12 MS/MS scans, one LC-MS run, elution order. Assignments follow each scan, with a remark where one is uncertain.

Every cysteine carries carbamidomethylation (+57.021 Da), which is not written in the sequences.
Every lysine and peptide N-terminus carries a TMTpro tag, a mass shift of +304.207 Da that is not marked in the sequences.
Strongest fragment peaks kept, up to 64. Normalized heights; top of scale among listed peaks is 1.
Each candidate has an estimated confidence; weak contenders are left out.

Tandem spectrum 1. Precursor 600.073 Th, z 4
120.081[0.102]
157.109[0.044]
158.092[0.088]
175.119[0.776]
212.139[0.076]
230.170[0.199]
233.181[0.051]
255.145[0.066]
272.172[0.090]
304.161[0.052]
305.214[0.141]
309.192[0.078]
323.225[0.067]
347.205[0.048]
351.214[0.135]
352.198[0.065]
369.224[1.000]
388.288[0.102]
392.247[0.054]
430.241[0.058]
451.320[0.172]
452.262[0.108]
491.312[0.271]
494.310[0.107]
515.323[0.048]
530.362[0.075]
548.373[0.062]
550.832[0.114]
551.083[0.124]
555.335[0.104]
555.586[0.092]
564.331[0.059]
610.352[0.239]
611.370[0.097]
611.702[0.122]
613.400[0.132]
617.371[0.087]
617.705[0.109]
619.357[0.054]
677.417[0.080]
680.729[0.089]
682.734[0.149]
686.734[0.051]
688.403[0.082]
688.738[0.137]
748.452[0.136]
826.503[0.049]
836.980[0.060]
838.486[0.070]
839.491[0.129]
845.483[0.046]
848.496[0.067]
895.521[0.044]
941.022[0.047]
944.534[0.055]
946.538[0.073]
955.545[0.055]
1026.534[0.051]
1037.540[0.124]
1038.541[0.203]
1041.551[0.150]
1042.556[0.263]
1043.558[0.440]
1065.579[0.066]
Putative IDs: {"SYKYS[Phospho]PKT[Phospho]PPR picked at isotope +1": "fair"}
Fragment ions:
y1: 175.119
y2: 272.172
y3: 369.224
b1: 392.247
b3^2: 494.310
y1-H2O: 157.109
y1-NH3: 158.092
y2-NH3: 255.145
y3-H2O: 351.214
y3-NH3: 352.198
y4-H3PO4: 452.262
y6-H3PO4^2: 491.312
b5-H3PO4^2: 610.352
whole tag: 305.214

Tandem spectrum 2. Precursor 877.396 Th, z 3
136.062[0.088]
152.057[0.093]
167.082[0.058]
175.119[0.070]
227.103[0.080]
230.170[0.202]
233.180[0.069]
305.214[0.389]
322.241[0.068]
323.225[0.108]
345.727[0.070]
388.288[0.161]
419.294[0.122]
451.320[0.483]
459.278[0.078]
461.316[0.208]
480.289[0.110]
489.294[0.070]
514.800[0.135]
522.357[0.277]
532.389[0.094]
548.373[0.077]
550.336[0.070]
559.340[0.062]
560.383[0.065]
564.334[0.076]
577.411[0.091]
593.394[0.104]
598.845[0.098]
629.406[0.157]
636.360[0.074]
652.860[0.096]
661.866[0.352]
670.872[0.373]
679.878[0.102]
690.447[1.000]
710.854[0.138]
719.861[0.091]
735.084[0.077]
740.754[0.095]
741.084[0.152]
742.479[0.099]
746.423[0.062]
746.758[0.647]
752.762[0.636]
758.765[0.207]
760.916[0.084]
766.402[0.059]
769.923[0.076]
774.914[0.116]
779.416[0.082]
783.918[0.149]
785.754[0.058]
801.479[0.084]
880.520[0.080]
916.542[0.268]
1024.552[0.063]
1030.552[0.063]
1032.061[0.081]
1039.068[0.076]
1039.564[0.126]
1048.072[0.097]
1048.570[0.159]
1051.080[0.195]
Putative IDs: {"RVS[Phospho]SSRS[Phospho]VS[Phospho]GS[Phospho]PEPAAK": "speculative", "RVSS[Phospho]SRS[Phospho]VS[Phospho]GS[Phospho]PEPAAK": "speculative", "RVSSS[Phospho]RS[Phospho]VS[Phospho]GS[Phospho]PEPAAK": "speculative"}
These differ only in where the modification sits.
Fragment ions for the first candidate:
y1: 451.320
y2: 522.357
y3: 593.394
y4: 690.447
y4^2: 345.727
y6: 916.542
b1: 461.316
b2: 560.383
y5-H2O: 801.479
b3-H3PO4: 629.406
b6-H3PO4^2: 480.289
a2: 532.389
whole tag: 305.214

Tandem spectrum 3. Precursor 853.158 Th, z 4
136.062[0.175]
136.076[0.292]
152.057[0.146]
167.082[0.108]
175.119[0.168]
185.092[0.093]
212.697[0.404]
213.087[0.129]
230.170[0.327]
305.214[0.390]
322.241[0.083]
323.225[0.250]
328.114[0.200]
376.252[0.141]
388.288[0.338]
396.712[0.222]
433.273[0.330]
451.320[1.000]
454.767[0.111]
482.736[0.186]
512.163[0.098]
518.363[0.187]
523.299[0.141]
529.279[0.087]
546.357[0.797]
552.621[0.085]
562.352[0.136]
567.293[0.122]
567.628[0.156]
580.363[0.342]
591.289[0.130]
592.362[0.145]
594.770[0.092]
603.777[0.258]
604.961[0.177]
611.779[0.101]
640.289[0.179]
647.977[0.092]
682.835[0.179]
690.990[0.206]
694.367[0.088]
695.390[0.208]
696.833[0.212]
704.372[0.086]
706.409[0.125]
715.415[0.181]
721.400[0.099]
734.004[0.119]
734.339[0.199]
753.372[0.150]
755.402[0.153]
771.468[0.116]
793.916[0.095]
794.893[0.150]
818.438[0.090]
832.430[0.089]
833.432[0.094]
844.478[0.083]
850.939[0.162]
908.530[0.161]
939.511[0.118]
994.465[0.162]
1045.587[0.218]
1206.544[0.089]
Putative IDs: {"AGIPQHHPPM[Oxidation]AQNLQYPDDS[Phospho]DDEK picked at isotope +2": "good"}
Order not fixed by the main ion series: P4-Q5, P8-Q12, L14-D21
Fragment ions:
y1: 451.320
y2: 580.363
y3: 695.390
b1: 376.252
b2: 433.273
b3: 546.357
b5: 771.468
b6: 908.530
b6^2: 454.767
b7: 1045.587
b7^2: 523.299
b12^3: 529.279
b13^3: 567.293
y2-H2O: 562.352
y6-H3PO4: 994.465
y8-H3PO4: 1206.544
y8-H3PO4^2: 603.777
a3: 518.363
internal PD-CO: 185.092
internal PD: 213.087
internal PDD: 328.114
imm(Y): 136.076
whole tag: 305.214
b13^3 iso1: 567.628

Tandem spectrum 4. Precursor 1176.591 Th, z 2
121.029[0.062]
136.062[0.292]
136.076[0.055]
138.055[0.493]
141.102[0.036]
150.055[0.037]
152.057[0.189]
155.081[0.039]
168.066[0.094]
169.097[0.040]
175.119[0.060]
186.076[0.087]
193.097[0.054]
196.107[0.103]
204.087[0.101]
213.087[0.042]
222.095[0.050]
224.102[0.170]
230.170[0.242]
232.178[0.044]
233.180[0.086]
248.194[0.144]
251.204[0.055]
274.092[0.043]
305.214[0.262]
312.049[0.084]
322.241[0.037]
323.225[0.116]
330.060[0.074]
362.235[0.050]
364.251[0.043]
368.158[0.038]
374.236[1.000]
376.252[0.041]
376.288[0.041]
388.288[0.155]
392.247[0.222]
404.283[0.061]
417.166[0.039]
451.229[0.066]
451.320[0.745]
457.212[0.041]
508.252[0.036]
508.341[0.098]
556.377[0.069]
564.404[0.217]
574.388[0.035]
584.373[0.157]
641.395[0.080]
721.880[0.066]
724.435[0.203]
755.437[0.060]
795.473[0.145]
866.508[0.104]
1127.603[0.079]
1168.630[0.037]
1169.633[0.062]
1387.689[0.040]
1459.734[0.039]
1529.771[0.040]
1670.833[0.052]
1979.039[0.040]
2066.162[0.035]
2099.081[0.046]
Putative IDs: {"S[Phospho]PLGGGGGSGASSQAACLK picked at isotope +2": "good"}
Order not fixed by the main ion series: S1-A11, S12-Q14
Fragment ions:
y1: 451.320
y2: 564.404
y3: 724.435
y4: 795.473
y5: 866.508
y8: 1168.630
b3-H3PO4: 584.373
b4-H3PO4: 641.395
b6-H3PO4: 755.437
whole tag: 305.214
y8 iso1: 1169.633

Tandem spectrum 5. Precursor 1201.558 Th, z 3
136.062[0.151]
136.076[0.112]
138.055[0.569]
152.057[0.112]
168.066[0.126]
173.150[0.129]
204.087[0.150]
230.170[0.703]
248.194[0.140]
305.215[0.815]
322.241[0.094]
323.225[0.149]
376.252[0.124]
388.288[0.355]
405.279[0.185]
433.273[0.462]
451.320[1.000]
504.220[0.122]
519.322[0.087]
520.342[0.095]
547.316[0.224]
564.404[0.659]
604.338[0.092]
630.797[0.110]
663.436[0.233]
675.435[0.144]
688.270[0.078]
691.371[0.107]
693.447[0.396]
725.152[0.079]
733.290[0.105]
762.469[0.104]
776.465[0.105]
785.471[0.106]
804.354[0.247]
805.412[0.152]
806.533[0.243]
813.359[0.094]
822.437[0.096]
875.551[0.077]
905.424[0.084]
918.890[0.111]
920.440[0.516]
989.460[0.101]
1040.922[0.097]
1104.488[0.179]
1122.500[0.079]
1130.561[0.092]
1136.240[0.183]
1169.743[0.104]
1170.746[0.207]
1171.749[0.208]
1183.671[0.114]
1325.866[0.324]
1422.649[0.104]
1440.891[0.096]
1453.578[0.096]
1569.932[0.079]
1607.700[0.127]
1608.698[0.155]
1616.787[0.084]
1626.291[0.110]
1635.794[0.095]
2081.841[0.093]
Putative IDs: {"QNGSNDSDRY[Phospho]S[Phospho]DNDEDSKIELK picked at isotope +1": "tentative", "QNGSNDS[Phospho]DRYS[Phospho]DNDEDSKIELK picked at isotope +1": "speculative", "QNGSNDS[Phospho]DRY[Phospho]SDNDEDSKIELK picked at isotope +1": "speculative"}
These differ only in where the modification sits.
Fragment ions for the first candidate:
y1: 451.320
y2: 564.404
y3: 693.447
y4: 806.533
y6: 1325.866
y6^2: 663.436
y7: 1440.891
y8: 1569.932
y8^2: 785.471
b1: 433.273
b2: 547.316
b3: 604.338
b4: 691.371
b5: 805.412
b6: 920.440
b8: 1122.500
y3-H2O: 675.435
y8-H2O^2: 776.465
b7-H2O: 989.460
b8-H2O: 1104.488
b9-H2O^2: 630.797
a1: 405.279
a2: 519.322
internal SK: 520.342
internal SKIE: 762.469
imm(Y): 136.076
whole tag: 305.215

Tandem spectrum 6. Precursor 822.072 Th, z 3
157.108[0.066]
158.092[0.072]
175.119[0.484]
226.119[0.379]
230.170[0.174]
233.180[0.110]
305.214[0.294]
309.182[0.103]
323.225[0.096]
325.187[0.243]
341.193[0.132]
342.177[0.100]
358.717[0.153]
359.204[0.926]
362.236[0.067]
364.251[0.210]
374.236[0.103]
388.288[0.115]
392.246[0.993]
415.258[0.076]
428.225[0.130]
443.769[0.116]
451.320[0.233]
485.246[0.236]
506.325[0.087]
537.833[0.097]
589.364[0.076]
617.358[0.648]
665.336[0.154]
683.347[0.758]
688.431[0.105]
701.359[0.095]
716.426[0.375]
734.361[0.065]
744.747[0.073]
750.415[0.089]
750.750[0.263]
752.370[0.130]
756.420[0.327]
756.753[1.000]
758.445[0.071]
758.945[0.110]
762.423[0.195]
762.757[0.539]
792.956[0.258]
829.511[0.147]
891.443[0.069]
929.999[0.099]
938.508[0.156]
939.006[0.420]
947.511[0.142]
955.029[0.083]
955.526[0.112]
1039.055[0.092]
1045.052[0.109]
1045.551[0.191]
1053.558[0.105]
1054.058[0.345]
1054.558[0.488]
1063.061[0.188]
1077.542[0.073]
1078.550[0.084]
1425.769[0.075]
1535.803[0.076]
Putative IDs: {"SPQVLSSSLGVRS[Phospho]PTGS[Phospho]PSR picked at isotope +1": "good", "SPQVLS[Phospho]SSLGVRSPTGS[Phospho]PSR picked at isotope +1": "speculative"}
These differ only in where the modification sits.
Order not fixed by the main ion series: P2-Q3, S6-R12, S13-S17, P18-S19
Fragment ions for the first candidate:
y1: 175.119
y3: 359.204
b1: 392.246
b3: 617.358
b4: 716.426
b5: 829.511
b12^2: 758.445
y1-H2O: 157.108
y1-NH3: 158.092
y3-H2O: 341.193
y3-NH3: 342.177
y4-H3PO4: 428.225
y5-H3PO4: 485.246
y7-H3PO4: 683.347
b13-H3PO4^2: 792.956
a1: 364.251
a3: 589.364
a4: 688.431
internal PQV: 325.187
whole tag: 305.214
b12^2 iso1: 758.945

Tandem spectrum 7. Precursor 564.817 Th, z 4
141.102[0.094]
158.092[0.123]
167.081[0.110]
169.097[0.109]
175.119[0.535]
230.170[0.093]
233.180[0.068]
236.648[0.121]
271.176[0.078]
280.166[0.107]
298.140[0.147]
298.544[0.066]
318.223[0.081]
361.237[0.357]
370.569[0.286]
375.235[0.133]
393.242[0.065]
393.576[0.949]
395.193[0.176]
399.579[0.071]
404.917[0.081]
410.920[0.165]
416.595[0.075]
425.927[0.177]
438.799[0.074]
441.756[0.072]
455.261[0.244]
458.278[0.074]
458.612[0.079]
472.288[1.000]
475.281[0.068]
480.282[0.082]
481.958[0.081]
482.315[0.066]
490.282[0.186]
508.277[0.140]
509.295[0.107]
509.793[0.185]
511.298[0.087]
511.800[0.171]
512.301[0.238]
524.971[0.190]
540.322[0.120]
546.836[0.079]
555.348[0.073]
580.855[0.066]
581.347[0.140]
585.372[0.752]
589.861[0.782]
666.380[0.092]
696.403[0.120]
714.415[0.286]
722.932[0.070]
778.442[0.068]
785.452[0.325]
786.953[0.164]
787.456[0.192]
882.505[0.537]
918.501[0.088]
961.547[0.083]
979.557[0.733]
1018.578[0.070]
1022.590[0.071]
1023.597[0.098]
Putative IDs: {"KRSES[Phospho]PPAELPSLR picked at isotope +1": "firm"}
Order not fixed by the main ion series: K1-R2, S3-E4, S12-L13
Fragment ions:
y1: 175.119
y3: 375.235
y4: 472.288
y4^2: 236.648
y5: 585.372
y6: 714.415
y7: 785.452
y8: 882.505
y8^2: 441.756
y9: 979.557
y9^2: 490.282
b2^3: 298.544
b4^2: 555.348
b4^3: 370.569
y1-NH3: 158.092
y2-NH3: 271.176
y4-NH3: 455.261
y6-H2O: 696.403
y9-H2O: 961.547
b2-NH3^2: 438.799
b3-NH3^2: 482.315
b4-NH3^2: 546.836
b5-H3PO4^2: 589.861
b9-H3PO4^2: 786.953
internal PA-CO: 141.102
internal PA: 169.097
internal PAE: 298.140
internal PPAE: 395.193
internal PPAEL: 508.277
b9-H3PO4^2 iso1: 787.456

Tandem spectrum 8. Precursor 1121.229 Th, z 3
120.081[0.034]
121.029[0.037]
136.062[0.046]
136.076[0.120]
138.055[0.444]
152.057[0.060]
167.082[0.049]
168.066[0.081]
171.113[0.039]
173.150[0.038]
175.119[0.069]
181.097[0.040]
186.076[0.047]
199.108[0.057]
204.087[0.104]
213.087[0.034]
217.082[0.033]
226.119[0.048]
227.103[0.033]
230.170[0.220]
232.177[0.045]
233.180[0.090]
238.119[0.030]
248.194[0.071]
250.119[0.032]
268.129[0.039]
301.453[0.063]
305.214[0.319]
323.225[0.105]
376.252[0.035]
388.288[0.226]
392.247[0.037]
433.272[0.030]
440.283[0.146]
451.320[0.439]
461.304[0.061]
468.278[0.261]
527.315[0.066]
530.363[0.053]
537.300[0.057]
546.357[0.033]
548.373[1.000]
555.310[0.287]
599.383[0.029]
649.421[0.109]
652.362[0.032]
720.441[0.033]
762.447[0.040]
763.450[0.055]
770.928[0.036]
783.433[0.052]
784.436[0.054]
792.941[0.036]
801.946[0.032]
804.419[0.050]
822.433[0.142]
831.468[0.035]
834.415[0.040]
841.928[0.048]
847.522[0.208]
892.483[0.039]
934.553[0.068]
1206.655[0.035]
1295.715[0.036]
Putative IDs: {"YSPTS[Phospho]PKYS[Phospho]PTSPTYSPTTPK picked at isotope +2": "speculative", "YSPTS[Phospho]PKYSPTS[Phospho]PTYSPTTPK picked at isotope +2": "speculative", "YSPTSPKYS[Phospho]PTS[Phospho]PTYSPTTPK picked at isotope +2": "speculative", "YSPTS[Phospho]PKY[Phospho]SPTSPTYSPTTPK picked at isotope +2": "speculative"}
These differ only in where the modification sits.
Fragment ions for the first candidate:
y1: 451.320
y2: 548.373
y3: 649.421
y5: 847.522
y6: 934.553
y9: 1295.715
b1: 468.278
b2: 555.310
b3: 652.362
y2-H2O: 530.363
b2-H2O: 537.300
b5-H3PO4: 822.433
a1: 440.283
a2: 527.315
internal PT-CO: 171.113
internal PT-H2O: 181.097
internal PT: 199.108
imm(Y): 136.076
whole tag: 305.214

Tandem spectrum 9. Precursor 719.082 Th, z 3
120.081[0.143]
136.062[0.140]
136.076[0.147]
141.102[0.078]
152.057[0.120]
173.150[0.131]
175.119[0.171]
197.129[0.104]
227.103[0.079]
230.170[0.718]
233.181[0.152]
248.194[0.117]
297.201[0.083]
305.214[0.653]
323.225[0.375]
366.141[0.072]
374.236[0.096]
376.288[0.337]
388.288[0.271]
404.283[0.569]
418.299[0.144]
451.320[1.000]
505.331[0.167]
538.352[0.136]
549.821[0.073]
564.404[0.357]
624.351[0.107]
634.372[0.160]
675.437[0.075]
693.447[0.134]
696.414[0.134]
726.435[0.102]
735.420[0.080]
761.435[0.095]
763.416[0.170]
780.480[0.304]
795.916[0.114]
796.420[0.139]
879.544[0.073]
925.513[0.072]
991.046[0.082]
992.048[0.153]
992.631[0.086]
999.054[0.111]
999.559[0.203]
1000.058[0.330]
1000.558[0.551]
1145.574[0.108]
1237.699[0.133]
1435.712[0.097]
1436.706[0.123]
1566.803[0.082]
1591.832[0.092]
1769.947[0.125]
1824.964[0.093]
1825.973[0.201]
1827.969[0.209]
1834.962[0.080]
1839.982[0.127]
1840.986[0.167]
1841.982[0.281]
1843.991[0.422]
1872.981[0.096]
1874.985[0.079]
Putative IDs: {"VTEENRELVSELK picked at isotope +1": "firm"}
Order not fixed by the main ion series: N5-E7
Fragment ions:
y1: 451.320
y2: 564.404
y3: 693.447
y4: 780.480
y5: 879.544
y6: 992.631
y9^2: 696.414
b1: 404.283
b2: 505.331
b3: 634.372
b4: 763.416
b11^2: 795.916
y3-H2O: 675.437
b7-NH3: 1145.574
a1: 376.288
a4: 735.420
whole tag: 305.214
b11^2 iso1: 796.420

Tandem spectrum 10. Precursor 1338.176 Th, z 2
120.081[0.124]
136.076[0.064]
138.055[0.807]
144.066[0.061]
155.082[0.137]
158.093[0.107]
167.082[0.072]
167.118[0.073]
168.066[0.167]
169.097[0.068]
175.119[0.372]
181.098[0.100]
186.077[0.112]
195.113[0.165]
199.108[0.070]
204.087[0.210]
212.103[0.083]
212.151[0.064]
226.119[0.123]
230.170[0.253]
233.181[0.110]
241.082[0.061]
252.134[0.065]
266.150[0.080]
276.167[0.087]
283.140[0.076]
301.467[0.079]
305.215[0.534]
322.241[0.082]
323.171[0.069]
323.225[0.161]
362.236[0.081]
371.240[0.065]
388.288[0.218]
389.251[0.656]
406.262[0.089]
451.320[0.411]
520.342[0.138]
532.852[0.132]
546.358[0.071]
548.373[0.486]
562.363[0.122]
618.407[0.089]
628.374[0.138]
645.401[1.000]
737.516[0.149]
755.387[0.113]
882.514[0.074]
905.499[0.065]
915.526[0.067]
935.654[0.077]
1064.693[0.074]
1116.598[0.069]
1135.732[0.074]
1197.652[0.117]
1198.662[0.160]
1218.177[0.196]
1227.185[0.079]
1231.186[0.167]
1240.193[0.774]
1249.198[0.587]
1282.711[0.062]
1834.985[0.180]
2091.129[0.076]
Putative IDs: {"TRT[Phospho]PASINAT[Phospho]PANINLADLTR picked at isotope +1": "tentative", "TRT[Phospho]PAS[Phospho]INATPANINLADLTR picked at isotope +1": "speculative", "TRTPAS[Phospho]INAT[Phospho]PANINLADLTR picked at isotope +1": "speculative"}
These differ only in where the modification sits.
Fragment ions for the first candidate:
y1: 175.119
y2: 276.167
y3: 389.251
y8: 915.526
y11: 1197.652
b1: 406.262
b2: 562.363
y1-NH3: 158.093
y3-H2O: 371.240
b3-H3PO4: 645.401
internal PAN: 283.140
whole tag: 305.215
y11 iso1: 1198.662

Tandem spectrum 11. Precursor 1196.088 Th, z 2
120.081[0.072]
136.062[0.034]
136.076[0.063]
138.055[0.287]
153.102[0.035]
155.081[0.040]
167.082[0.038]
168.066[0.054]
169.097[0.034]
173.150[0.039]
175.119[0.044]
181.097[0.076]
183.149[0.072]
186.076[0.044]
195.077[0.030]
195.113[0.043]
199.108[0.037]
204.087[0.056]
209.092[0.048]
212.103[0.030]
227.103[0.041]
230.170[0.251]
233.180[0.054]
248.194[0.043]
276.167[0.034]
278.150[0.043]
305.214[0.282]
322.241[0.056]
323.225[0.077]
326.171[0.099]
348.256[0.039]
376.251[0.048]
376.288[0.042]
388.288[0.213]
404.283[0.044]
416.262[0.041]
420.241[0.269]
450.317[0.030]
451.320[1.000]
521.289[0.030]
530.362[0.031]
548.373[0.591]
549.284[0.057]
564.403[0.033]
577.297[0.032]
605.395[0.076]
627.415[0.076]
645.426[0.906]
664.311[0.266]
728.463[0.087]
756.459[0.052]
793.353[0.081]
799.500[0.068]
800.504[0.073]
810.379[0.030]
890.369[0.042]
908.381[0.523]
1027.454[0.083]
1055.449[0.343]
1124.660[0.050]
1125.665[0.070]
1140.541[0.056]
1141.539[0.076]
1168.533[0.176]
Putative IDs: {"DEDEDFLPLDAT[Phospho]PPK picked at isotope +1": "firm"}
Order not fixed by the main ion series: P8-T12
Fragment ions:
y1: 451.320
y2: 548.373
y3: 645.426
b1: 420.241
b2: 549.284
b3: 664.311
b4: 793.353
b5: 908.381
b6: 1055.449
b7: 1168.533
y2-H2O: 530.362
y3-H2O: 627.415
y4-H3PO4: 728.463
y5-H3PO4: 799.500
y8-H3PO4: 1124.660
b5-H2O: 890.369
a2: 521.289
a6: 1027.454
a7: 1140.541
internal PP: 195.113
internal PLD: 326.171
imm(F): 120.081
whole tag: 305.214
y5-H3PO4 iso1: 800.504
y8-H3PO4 iso1: 1125.665
a7 iso1: 1141.539

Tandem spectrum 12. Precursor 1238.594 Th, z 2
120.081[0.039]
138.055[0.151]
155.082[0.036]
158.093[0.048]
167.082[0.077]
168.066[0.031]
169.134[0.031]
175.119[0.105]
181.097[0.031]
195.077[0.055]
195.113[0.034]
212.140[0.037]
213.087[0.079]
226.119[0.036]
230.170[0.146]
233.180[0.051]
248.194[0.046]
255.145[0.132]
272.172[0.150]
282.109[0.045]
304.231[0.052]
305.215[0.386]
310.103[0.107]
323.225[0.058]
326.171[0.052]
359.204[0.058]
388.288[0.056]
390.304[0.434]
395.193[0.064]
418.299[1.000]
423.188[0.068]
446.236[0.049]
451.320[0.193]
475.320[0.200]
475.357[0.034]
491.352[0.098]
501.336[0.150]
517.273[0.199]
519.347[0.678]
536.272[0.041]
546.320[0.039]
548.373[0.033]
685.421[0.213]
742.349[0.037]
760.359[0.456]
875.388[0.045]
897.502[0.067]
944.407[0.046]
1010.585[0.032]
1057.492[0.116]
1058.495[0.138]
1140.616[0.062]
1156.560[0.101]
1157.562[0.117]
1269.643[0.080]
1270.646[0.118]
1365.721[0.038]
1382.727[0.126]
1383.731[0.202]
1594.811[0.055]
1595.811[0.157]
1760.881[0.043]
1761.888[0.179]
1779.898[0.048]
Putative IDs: {"LTPS[Phospho]PDIIVLS[Phospho]DNEASSPR picked at isotope +1": "firm"}
Order not fixed by the main ion series: P3-S11, N13-E14
Fragment ions:
y1: 175.119
y2: 272.172
y3: 359.204
y4: 446.236
y5: 517.273
y7: 760.359
y8: 875.388
b1: 418.299
b2: 519.347
y1-NH3: 158.093
y2-NH3: 255.145
y7-H2O: 742.349
y9-H3PO4: 944.407
y10-H3PO4: 1057.492
y11-H3PO4: 1156.560
y12-H3PO4: 1269.643
y13-H3PO4: 1382.727
y15-H3PO4: 1594.811
b2-H2O: 501.336
b4-H3PO4: 685.421
b6-H3PO4: 897.502
b7-H3PO4: 1010.585
a1: 390.304
a2: 491.352
internal PD: 213.087
internal PDI: 326.171
whole tag: 305.215
y10-H3PO4 iso1: 1058.495
y11-H3PO4 iso1: 1157.562
y12-H3PO4 iso1: 1270.646
y13-H3PO4 iso1: 1383.731
y15-H3PO4 iso1: 1595.811

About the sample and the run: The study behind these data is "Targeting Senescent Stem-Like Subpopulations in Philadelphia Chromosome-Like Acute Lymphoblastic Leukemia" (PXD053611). Species sampled: Mus musculus. Cells were lysed, digested, desalted and labelled with TMT16, then pooled. The pool was separated by high-pH HPLC into 40 fractions concatenated to 20. Phosphopeptides were enriched with TiO2 and analysed on a Q Exactive HF. Conditions of this sample: run type: fraction series; material: leukemia cells from xenograft; health: CRLF2-rearranged Ph-like B-cell acute lymphoblastic leukemia; treatment: ruxolitinib in vivo; extract: TiO2 phosphopeptide enrichment; mixed channels: ruxolitinib 0, 3, 7, 28, 56 days in two xenograft models; fraction: 14. Protease: trypsin. Spectra from Q Exactive HF, fragmentation method HCD.